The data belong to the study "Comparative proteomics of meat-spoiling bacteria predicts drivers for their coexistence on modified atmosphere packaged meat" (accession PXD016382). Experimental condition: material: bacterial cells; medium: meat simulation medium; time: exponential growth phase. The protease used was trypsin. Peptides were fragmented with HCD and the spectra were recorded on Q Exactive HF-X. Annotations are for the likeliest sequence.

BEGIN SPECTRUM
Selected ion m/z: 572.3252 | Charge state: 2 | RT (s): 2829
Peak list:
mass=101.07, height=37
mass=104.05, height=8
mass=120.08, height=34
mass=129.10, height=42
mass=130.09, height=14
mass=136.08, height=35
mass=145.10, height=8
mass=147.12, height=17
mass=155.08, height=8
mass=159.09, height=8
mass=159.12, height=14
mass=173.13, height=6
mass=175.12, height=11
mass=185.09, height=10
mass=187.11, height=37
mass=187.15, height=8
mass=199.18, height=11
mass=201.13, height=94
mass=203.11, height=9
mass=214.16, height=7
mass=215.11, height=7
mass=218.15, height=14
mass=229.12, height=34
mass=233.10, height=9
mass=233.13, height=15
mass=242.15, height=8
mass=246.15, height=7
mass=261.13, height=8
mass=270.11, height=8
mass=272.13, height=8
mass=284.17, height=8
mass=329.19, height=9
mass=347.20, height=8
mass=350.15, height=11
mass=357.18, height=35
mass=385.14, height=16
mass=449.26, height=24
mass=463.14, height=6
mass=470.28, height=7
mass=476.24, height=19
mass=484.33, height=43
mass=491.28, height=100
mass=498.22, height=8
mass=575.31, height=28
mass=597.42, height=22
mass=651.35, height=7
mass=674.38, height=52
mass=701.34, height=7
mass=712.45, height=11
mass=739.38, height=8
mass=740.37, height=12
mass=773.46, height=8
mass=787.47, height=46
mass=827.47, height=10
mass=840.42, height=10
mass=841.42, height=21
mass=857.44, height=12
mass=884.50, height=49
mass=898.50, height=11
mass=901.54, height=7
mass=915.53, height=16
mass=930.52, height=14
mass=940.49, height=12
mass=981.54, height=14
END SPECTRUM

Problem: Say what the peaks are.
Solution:
immonium Q 101.07
y1-H2O+ 129.10
y1-NH3+ 130.09
y1+ 147.12
a2+ 201.13
y2+ 218.15
b2+ 229.12
a3+ 329.19
y3+ 347.20
b3+ 357.18
y8-H2O++ 449.26
y4+ 476.24
y5+ 575.31
y6+ 674.38
y7+ 787.47
y8-NH3+ 898.50
y8+ 915.53

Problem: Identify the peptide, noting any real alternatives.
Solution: DLQIVVEEAK - almost certain